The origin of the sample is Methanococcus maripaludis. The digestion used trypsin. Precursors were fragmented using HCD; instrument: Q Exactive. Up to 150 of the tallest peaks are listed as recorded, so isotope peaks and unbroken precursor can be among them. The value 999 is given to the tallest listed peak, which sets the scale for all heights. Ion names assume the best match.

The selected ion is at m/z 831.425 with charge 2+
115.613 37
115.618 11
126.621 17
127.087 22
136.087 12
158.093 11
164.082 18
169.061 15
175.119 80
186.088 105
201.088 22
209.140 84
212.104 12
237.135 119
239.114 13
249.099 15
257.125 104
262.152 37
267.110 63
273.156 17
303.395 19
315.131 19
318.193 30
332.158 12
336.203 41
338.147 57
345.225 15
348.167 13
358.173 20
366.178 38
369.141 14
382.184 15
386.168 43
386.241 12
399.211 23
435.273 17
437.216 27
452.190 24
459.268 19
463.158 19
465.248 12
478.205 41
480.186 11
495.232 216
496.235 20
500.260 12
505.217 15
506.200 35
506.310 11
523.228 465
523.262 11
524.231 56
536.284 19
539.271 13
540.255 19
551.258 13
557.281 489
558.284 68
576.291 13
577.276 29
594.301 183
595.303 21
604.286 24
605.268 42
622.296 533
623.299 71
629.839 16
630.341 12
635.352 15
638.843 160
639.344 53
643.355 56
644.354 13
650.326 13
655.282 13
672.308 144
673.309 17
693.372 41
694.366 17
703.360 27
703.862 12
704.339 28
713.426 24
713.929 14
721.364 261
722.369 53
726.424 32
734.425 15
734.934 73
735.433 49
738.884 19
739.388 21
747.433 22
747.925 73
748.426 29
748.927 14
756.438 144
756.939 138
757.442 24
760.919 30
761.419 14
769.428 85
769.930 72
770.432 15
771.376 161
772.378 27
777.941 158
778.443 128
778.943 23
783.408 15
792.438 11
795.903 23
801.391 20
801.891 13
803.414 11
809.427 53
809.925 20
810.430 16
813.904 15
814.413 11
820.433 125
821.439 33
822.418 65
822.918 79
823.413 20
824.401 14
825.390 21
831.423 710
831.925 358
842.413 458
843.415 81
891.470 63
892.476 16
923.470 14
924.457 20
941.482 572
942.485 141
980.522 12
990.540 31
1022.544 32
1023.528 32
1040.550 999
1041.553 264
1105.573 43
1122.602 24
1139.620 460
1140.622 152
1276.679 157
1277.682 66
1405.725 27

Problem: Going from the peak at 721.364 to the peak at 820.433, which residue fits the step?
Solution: Gap: 99.069 | Match: valine (V) | Residue mass: 99.068

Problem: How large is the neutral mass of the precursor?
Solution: Multiplying (m/z − 1.00728) by 2 gives a neutral mass of 1660.835 Da.

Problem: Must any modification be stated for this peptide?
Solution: No modifications to list.

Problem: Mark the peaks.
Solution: 175.119 (y1+), 262.152 (y2+), 399.211 (y3+), 500.260 (y4+), 557.281 (y5+), 672.308 (y6+), 771.376 (y7+), 842.413 (y8+), 941.482 (y9+), 1040.550 (y10+), 1139.620 (y11+), 1276.679 (y12+), 638.843 (y12++), 1405.725 (y13+), 703.360 (y13++), 738.884 (y14++), 795.903 (y15++), 186.088 (b2+), 257.125 (b3+), 386.168 (b4+), 523.228 (b5+), 622.296 (b6+), 721.364 (b7+), 820.433 (b8+), 891.470 (b9+), 990.540 (b10+), 1105.573 (b11+), 382.184 (y3-NH3+), 539.271 (y5-H2O+), 540.255 (y5-NH3+), 655.282 (y6-NH3+), 824.401 (y8-H2O+), 825.390 (y8-NH3+), 923.470 (y9-H2O+), 924.457 (y9-NH3+), 1022.544 (y10-H2O+), 1023.528 (y10-NH3+), 1122.602 (y11-NH3+), 629.839 (y12-H2O++), 694.366 (y13-H2O++), 169.061 (b2-NH3+), 239.114 (b3-H2O+), 369.141 (b4-NH3+), 505.217 (b5-H2O+), 506.200 (b5-NH3+), 604.286 (b6-H2O+), 605.268 (b6-NH3+), 704.339 (b7-NH3+), 803.414 (b8-NH3+), 158.093 (a2+), 358.173 (a4+), 495.232 (a5+), 594.301 (a6+), 693.372 (a7+), 792.438 (a8+), 822.418 (parent-H2O++), 831.423 (parent++), 201.088 (internal AE), 209.140 (internal HV-CO), 237.135 (internal HV), 249.099 (internal EH-H2O), 267.110 (internal EH), 315.131 (internal NAE), 336.203 (internal HVV), 338.147 (internal AEH), 348.167 (internal EHV-H2O), 366.178 (internal EHV), 435.273 (internal HVVV), 437.216 (internal AEHV), 452.190 (internal NAEH), 465.248 (internal EHVV), 496.235 (a5+ isotope), 524.231 (b5+ isotope), 558.284 (y5+ isotope), 595.303 (a6+ isotope), 623.299 (b6+ isotope), 630.341 (y12-H2O++ isotope), 639.344 (y12++ isotope), 673.309 (y6+ isotope), 703.862 (y13++ isotope), 722.369 (b7+ isotope), 739.388 (y14++ isotope), 772.378 (y7+ isotope), 821.439 (b8+ isotope), 822.918 (parent-H2O++ isotope), 823.413 (parent-H2O++ 2nd isotope), 831.925 (parent++ isotope), 843.415 (y8+ isotope), 892.476 (b9+ isotope), 942.485 (y9+ isotope), 1041.553 (y10+ isotope), 1140.622 (y11+ isotope), 1277.682 (y12+ isotope)

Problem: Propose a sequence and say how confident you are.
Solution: ANAEHVVVAVDGTHSR
Confidence in the match: 99%

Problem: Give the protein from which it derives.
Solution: Hydrogenase expression/formation protein (HNP85_001735, A0A8T4CN34), residues 122 to 137 (shared; other genes: 10).

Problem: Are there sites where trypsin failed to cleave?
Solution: Count: 0.